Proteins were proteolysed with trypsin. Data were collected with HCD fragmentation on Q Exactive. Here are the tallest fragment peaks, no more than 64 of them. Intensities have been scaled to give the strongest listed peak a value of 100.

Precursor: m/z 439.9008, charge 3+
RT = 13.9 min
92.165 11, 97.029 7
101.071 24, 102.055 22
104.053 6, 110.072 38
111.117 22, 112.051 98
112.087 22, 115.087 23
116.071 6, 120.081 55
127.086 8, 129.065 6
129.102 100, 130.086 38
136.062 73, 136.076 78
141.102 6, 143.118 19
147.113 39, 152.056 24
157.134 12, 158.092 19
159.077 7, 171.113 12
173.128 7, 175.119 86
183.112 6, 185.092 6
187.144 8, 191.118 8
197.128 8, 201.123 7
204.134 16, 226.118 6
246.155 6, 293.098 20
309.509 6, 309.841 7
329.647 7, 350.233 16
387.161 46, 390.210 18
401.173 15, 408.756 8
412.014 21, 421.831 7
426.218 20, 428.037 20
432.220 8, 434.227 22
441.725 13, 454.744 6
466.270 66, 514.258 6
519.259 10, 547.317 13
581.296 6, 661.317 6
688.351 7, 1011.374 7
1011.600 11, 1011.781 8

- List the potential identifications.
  {"RDDDRITTIGR": "near certain, 99%"}

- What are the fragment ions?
  112.09 -> imm(R-NH3) | 158.09 -> y1-NH3 | 175.12 -> y1 | 329.65 -> b5 2+ | 387.16 -> b3 | 408.76 -> y7 2+ | 434.23 -> parent-NH3 3+ | 466.27 -> y8 2+ | 547.32 -> y5 | 581.30 -> y10 2+

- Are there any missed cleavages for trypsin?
  Yes, 2: after R1 and R5.

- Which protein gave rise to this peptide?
  Polyisoprenylphosphate hexose-1-phosphotransferase pssZ (pssZ, A0A0H3CAQ7), residues 97 to 107.

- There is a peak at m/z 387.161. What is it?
  Assignment for m/z 387.161: b3, i.e. the first 3 residues (RDD), charge 1+.

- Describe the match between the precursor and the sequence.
  Taking 439.9005 as the calculated m/z, the error equals +0.7 ppm.